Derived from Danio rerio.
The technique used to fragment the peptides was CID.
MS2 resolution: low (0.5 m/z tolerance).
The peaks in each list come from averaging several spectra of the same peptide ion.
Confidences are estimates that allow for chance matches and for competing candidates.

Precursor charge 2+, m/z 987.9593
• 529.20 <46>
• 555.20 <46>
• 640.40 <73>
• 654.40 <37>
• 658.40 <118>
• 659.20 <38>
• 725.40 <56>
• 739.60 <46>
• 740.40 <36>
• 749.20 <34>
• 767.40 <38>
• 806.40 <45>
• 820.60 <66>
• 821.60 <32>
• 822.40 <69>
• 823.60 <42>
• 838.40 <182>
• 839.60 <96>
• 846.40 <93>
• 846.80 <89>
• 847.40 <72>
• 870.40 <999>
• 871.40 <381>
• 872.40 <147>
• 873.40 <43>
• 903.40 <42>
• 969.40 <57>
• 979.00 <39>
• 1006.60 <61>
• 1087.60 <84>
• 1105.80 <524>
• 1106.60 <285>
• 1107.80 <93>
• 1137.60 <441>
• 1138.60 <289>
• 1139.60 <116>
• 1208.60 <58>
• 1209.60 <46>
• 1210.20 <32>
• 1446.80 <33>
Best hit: VALPADEAAPAVPDEPM(ox)EH (99%)
Modifications: oxidation on M17
Elemental formula: C85H131N21O31S
Theoretical neutral mass: 1973.9041 Da
Peak identities:
- y7, 870.40
- b12, 1105.80
- y10, 1137.60
- y7 iso1, 871.40
- y10 iso1, 1138.60
- b9, 838.40
- y5, 658.40
- b9 iso1, 839.60
- y16++, 846.40
- b12-H2O, 1087.60
- b9-H2O, 820.60
- b11, 1006.60
- y11, 1208.60
- y8, 969.40
- y11 iso1, 1209.60
- y4, 529.20
- a8, 739.60
- precursor-H2O++, 979.00
- b8, 767.40
- b15, 1446.80
- b9-H2O iso1, 821.60